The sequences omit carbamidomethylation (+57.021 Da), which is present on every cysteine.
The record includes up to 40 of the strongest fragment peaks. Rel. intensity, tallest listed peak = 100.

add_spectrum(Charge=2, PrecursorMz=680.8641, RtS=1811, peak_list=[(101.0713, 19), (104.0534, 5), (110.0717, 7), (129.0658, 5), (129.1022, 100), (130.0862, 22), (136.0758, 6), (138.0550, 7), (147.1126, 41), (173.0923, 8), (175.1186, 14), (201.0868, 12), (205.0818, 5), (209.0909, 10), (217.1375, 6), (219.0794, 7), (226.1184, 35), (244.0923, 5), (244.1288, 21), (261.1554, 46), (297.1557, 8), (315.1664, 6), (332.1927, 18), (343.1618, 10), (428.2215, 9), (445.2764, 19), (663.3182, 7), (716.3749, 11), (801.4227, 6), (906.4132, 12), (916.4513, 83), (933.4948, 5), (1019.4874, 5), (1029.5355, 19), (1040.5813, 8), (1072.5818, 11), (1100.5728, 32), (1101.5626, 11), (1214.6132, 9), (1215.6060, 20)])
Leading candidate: AEARPIYDIANK (prob. 0.99)
Modifications: none; Calculated mass: 1359.7147 Da; Cleavages seen: 7 of 11; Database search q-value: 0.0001; Protein's organism: Escherichia coli; Residues the ladder does not order: A1-E2, A3-R4, P5-Y7
Peaks accounted for: 147.1126: y1, 261.1554: y2, 332.1927: y3, 445.2764: y4, 933.4948: y8, 201.0868: b2, 428.2215: b4, 801.4227: b7, 916.4513: b8, 1029.5355: b9, 1100.5728: b10, 1214.6132: b11, 129.1022: y1-H2O, 130.0862: y1-NH3, 315.1664: y3-NH3, 1072.5818: y9-NH3, 173.0923: a2, 244.1288: a3, 136.0758: Y immonium

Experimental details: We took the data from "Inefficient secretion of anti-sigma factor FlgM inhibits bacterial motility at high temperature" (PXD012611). Sampled organism(s): Escherichia coli. Enzyme: trypsin. Tandem mass spectra were obtained on Q Exactive.